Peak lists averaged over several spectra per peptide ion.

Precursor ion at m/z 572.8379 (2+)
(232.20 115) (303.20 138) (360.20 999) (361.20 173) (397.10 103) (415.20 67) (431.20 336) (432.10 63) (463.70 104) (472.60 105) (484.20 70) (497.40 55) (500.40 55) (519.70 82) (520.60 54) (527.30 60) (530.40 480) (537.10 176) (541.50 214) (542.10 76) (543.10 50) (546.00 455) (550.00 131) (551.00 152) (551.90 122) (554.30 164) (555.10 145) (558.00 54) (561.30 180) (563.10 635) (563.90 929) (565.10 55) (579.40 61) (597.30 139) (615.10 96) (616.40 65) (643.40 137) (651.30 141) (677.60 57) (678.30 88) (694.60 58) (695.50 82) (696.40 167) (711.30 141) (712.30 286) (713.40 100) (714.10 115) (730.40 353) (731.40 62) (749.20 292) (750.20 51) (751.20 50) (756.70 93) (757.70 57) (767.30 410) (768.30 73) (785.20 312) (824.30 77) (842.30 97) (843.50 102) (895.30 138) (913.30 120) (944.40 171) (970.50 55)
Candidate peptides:
* SLTISIVAGAGR (prob. 99%)
Chemical formula: C49H89N15O16
Calculated mass: 1143.6612 Da
Intensity explained: 42%
Cleavages seen: 10 of 11
Fragment ions: 232.20 y2; 303.20 y3; 360.20 y4; 361.20 y4+i; 415.20 b4; 431.20 y5; 432.10 y5+i; 484.20 b5-H2O; 530.40 y6; 563.90 precursor-H2O^2; 597.30 b6-H2O; 643.40 y7; 696.40 b7-H2O; 730.40 y8; 731.40 y8+i; 843.50 y9; 944.40 y10; 970.50 b11

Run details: Sampled organism(s): Rattus norvegicus. MS/MS fragmentation: CID. Expect fragment mass errors of up to 0.5 m/z.